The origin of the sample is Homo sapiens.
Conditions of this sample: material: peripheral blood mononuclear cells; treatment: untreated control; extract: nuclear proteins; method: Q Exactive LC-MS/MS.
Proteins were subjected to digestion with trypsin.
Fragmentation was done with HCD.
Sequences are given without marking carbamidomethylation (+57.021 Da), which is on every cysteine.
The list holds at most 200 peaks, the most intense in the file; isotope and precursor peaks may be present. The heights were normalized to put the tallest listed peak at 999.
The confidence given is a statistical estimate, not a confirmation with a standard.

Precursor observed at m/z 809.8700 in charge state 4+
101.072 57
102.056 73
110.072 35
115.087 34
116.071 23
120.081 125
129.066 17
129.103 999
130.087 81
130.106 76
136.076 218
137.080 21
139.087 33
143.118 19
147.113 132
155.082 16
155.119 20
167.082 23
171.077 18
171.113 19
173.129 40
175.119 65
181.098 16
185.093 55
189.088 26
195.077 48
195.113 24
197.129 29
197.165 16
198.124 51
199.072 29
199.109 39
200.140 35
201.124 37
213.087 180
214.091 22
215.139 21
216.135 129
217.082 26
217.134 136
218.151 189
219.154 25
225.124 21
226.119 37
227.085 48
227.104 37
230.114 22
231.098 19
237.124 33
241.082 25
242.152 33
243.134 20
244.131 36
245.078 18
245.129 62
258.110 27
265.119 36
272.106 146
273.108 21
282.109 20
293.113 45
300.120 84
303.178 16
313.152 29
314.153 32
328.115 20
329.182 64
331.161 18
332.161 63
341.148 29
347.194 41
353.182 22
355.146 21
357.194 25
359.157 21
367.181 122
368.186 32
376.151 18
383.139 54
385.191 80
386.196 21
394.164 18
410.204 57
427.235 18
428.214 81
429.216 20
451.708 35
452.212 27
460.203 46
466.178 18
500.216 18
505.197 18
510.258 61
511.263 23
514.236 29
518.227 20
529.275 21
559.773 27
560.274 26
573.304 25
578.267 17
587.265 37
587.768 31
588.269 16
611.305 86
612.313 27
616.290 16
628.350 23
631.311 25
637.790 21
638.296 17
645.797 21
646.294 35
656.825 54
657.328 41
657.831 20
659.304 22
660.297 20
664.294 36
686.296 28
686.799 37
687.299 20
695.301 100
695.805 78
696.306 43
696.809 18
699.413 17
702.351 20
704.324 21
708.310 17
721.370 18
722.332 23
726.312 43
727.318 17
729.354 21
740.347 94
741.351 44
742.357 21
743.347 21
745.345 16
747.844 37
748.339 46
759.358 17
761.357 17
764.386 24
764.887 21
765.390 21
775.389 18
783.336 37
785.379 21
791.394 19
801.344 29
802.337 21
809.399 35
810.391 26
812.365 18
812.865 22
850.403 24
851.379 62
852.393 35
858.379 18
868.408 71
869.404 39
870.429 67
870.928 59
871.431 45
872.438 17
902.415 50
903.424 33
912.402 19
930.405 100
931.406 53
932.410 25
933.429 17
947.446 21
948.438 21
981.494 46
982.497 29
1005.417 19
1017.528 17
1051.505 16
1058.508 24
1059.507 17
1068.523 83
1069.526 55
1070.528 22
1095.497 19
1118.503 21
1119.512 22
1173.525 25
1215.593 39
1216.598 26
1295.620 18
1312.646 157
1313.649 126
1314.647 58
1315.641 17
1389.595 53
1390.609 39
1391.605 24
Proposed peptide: [Carbamyl]-CKLEEMGFKDTDPDSKPFSLQETYEAK (confidence 90%)
Modified residues: carbamylation on the N-terminus | Molecular formula: C140H214N34O50S2 | Theoretical neutral mass: 3235.4689 Da | Precursor mass error: -5.6 ppm | Bonds covered: 13 of 26 | Neutral mass: 3235.451 Da | Residues whose order the peaks leave open: C1-D12, P13-D14, S15-K16
Ions assigned: immonium Q = 101.072; immonium E = 102.056; immonium F = 120.081; y1-H2O+ = 129.103; y1-NH3+ = 130.087; y1-H2O+ isotope = 130.106; immonium Y = 136.076; immonium Y isotope = 137.080; y1+ = 147.113; y2-H2O+ = 200.140; y2-NH3+ = 201.124; y2+ = 218.151; y2+ isotope = 219.154; internal-PDS-H2O = 282.109; internal-PDS = 300.120; internal-DSK-H2O = 313.152; internal-PFS-H2O = 314.153; internal-DPD = 328.115; y3-H2O+ = 329.182; internal-DSK = 331.161; internal-PFS = 332.161; internal-QET-H2O = 341.148; y3+ = 347.194; internal-QET = 359.157; internal-ETY-H2O = 376.151; internal-ETY = 394.164; internal-PDSK = 428.214; internal-PDSK isotope = 429.216; internal-KDTD = 460.203; y4+ = 510.258; y4+ isotope = 511.263; internal-PFSLQ = 573.304; y5+ = 611.305; y5+ isotope = 612.313; y11++ = 656.825; y11++ isotope = 657.328; y11++ 2nd isotope = 657.831; internal-PFSLQE = 702.351; y6-H2O+ = 722.332; y6+ = 740.347; y6+ isotope = 741.351; y6+ 2nd isotope = 742.357; y13++ = 764.386; y13++ isotope = 764.887; y13++ 2nd isotope = 765.390; y7-H2O+ = 850.403; y7-NH3+ = 851.379; y7+ = 868.408; y7+ isotope = 869.404; y15++ = 870.429; y15++ isotope = 870.928; y15++ 2nd isotope = 871.431; y8+ = 981.494; y8+ isotope = 982.497; y9-NH3+ = 1051.505; y9+ = 1068.523; y9+ isotope = 1069.526; y9+ 2nd isotope = 1070.528; y10+ = 1215.593; y10+ isotope = 1216.598; y11-NH3+ = 1295.620; y11+ = 1312.646; y11+ isotope = 1313.649; y11+ 2nd isotope = 1314.647; y11+ 3rd isotope = 1315.641